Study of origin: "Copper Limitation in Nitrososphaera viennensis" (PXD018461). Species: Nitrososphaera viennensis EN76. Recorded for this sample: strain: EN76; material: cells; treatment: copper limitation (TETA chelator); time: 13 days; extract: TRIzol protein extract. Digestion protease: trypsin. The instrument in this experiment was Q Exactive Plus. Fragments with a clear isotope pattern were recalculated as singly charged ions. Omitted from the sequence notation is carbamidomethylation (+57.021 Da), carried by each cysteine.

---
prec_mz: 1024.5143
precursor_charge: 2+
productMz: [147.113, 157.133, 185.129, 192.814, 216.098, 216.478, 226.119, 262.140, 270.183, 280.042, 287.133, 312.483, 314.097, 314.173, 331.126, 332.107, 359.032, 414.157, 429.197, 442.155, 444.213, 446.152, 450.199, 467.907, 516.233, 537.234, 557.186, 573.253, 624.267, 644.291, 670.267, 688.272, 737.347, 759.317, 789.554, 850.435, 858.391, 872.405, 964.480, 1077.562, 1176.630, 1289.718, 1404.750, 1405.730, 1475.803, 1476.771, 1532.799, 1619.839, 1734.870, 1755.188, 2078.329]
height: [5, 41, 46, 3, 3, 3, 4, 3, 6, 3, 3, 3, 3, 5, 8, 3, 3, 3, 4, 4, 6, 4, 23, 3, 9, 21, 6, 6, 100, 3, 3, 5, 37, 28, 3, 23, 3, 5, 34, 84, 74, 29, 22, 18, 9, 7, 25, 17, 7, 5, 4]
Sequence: ALEDSGADIVLNLISSGMDK, 99%
Calculated monoisotopic mass: 2047.0143 Da; Bonds covered: 17 of 19; Protein: Putative myo-inositol-1-phosphate synthase (NVIE_008100, A0A060HP99); Location: 113-132; Neutral mass: 2047.014 Da
Fragment assignments: 147.113 (y1), 262.140 (y2), 450.199 (y4), 537.234 (y5), 624.267 (y6), 737.347 (y7), 850.435 (y8), 964.480 (y9), 1077.562 (y10), 1176.630 (y11), 1289.718 (y12), 1404.750 (y13), 1532.799 (y15), 1619.839 (y16), 1734.870 (y17), 185.129 (b2), 314.173 (b3), 429.197 (b4), 516.233 (b5), 573.253 (b6), 644.291 (b7), 759.317 (b8), 872.405 (b9), 157.133 (a2), 216.098 (internal SGA), 314.097 (internal EDS-H2O), 331.126 (internal DSGA), 332.107 (internal EDS)